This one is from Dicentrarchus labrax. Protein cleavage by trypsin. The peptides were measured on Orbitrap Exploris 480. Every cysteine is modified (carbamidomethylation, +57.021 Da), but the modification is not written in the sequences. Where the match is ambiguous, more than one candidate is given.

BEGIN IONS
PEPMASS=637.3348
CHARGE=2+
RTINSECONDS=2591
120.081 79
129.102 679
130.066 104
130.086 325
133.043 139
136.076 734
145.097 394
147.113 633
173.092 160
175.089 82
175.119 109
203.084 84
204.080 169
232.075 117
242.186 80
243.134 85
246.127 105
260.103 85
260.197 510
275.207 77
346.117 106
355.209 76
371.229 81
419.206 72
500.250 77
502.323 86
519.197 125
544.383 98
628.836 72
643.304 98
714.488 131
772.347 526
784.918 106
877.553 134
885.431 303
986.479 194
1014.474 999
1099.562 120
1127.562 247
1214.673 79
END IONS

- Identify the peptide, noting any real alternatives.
  RDEELELELK [0.99]

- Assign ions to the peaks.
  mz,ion
129.102,y1-18
130.086,y1-17
147.113,y1
242.186,y2-18
243.134,int. EL
260.197,y2
371.229,y3-18
502.323,y4
643.304,b5
772.347,b6
885.431,b7
986.479,a8
1014.474,b8
1099.562,y9-18
1127.562,b9

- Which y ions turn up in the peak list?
  y1, y2 and y4.

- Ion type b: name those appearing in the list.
  b5, b6, b7, b8 and b9.